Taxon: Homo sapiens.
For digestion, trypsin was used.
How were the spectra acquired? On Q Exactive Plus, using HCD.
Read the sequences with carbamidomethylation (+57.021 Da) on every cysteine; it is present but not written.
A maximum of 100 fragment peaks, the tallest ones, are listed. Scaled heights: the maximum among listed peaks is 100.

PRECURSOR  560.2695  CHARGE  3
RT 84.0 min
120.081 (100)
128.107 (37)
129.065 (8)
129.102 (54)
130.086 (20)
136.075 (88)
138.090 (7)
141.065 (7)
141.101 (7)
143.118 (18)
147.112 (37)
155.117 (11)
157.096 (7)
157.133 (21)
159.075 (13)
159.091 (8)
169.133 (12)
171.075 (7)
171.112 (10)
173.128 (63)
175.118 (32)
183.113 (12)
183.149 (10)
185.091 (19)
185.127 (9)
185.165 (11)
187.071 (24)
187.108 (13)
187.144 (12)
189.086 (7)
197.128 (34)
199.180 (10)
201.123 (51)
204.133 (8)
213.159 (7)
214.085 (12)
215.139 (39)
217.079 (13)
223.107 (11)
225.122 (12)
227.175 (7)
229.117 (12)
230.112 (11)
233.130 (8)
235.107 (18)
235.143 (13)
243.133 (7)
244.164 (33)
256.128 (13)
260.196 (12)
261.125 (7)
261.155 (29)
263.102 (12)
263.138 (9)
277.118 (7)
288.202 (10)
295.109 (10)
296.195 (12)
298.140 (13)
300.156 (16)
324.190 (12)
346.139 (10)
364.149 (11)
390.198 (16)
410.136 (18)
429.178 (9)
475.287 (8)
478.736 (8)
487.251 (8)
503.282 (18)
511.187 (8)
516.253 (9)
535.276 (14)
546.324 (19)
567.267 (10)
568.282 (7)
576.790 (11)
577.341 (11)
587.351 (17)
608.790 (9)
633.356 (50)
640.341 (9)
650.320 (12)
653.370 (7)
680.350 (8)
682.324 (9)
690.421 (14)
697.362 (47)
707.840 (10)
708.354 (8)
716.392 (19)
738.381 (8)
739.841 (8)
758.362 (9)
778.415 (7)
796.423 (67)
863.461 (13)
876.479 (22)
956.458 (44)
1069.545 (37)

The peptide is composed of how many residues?
Residues: 15.

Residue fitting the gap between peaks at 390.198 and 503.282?
Difference 113.084, in line with leucine or isoleucine (L/I) (residue mass 113.084).

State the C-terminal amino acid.
Lysine, written K.

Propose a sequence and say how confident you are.
VTDFM[+15.9949]LCVGHLEGGK, 99%

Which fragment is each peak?
immonium F 120.081; y1-H2O 129.102; y1-NH3 130.086; y1 147.112; a2 173.128; b2-H2O 183.113; y2-NH3 187.108; b2 201.123; y2 204.133; y3 261.155; b3-H2O 298.140; int LEG 300.156; int TDF-H2O 346.139; int TDF 364.149; y4 390.198; int DFM[+15.9949] 410.136; y9²⁺ 478.736; y5 503.282; int TDFM[+15.9949] 511.187; y10²⁺ 535.276; y11-CH4SO²⁺ 576.790; y11²⁺ 608.790; y6 640.341; y12²⁺ 682.324; y7 697.362; y13-CH4SO²⁺ 707.840; y13²⁺ 739.841; y8-H2O 778.415; y8 796.423; y9 956.458; y10 1069.545

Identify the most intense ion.
m/z 120.081 is labelled immonium F, which refers to the immonium ion of phenylalanine.

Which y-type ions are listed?
y1, y2, y3, y4, y5, y6, y7, y8, y9, y10, y11, y12 and y13.

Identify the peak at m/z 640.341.
The peak at m/z 640.341 belongs to y6, i.e. the last 6 residues (HLEGGK), charge 1+.

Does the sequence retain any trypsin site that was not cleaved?
No site was missed.